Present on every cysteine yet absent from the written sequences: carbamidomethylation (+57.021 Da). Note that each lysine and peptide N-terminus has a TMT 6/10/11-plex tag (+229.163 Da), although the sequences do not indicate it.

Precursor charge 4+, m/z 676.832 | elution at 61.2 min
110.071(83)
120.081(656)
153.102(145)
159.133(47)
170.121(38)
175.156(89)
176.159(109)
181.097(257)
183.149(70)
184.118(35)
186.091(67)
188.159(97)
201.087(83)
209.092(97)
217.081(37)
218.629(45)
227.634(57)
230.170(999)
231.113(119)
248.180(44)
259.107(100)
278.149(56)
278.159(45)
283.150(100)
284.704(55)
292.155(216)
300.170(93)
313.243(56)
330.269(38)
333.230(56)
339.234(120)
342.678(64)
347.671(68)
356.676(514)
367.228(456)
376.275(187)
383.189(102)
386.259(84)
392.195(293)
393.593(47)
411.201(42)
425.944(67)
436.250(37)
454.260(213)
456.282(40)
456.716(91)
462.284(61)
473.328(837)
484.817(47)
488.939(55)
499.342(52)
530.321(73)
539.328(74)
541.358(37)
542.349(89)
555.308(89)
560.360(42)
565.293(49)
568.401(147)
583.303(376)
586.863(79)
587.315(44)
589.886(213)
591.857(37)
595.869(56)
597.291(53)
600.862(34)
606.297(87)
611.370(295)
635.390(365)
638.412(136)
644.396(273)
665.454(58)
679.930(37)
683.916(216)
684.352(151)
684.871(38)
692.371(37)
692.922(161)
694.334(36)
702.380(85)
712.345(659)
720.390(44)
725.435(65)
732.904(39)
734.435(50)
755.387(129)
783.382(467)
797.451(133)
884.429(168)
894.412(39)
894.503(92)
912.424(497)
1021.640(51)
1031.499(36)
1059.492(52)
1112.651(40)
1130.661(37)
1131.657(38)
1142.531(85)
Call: HSEEAEFT[Phospho]PPLKCS[Phospho]PK (confidence 99%)
Chemical formula: C105[13C]12H187N24[15N]3O39P2S; Observed mass: 2703.299 Da
Peak labels: y1 = 376.275, y2 = 473.328, y8^2+ = 732.904, y8^3+ = 488.939, b1 = 367.228, b1^2+ = 184.118, b2 = 454.260, b2^2+ = 227.634, b3 = 583.303, b3^2+ = 292.155, b4 = 712.345, b4^2+ = 356.676, b5 = 783.382, b5^2+ = 392.195, b6 = 912.424, b6^2+ = 456.716, b7 = 1059.492, y3-H3PO4 = 542.349, y4-H3PO4 = 702.380, y5-H3PO4^2+ = 530.321, y6-H3PO4^2+ = 586.863, y7-H3PO4^2+ = 635.390, y8-H3PO4^2+ = 683.916, b2-H2O = 436.250, b2-H2O^2+ = 218.629, b3-H2O = 565.293, b3-H2O^2+ = 283.150, b4-H2O = 694.334, b4-H2O^2+ = 347.671, b5-H2O^2+ = 383.189, b6-H2O = 894.412, b8-H3PO4 = 1142.531, a1 = 339.234, a3 = 555.308, a4 = 684.352, a5 = 755.387, a6 = 884.429, a7 = 1031.499, int(EA) = 201.087, int(SE) = 217.081, int(PLK) = 568.401, int(PPLK) = 665.454, immonium H = 110.071, immonium F = 120.081, tag ion = 230.170

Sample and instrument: Organism of origin: Homo sapiens. Digestion enzyme: trypsin. The instrument in this experiment was Q Exactive.